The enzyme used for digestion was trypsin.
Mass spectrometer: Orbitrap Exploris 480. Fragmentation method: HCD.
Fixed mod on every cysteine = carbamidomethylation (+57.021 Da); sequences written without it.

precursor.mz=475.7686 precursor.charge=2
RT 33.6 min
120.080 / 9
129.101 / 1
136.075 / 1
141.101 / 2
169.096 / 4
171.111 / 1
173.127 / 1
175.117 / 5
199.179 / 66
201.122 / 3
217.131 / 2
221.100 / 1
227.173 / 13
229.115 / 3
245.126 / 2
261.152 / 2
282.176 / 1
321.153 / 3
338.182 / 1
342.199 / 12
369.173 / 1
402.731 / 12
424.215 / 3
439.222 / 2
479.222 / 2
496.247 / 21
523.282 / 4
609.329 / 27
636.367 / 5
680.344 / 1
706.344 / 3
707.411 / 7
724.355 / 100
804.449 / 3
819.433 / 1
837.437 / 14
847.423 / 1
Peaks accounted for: 136.08 immonium Y, 171.11 internal LG, 175.12 y1, 199.18 a2, 201.12 internal ID-CO, 227.17 b2, 229.12 internal ID, 321.15 y2-NH3, 338.18 y2, 342.20 b3, 439.22 y3, 479.22 y4-NH3, 496.25 y4, 609.33 y5, 706.34 y6-H2O, 724.36 y6, 819.43 y7-H2O, 837.44 y7
Putative peptide: LIDLGTYR (99%)
Modifications: none; Formula: C43H71N11O13; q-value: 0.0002; Order taken from the database: none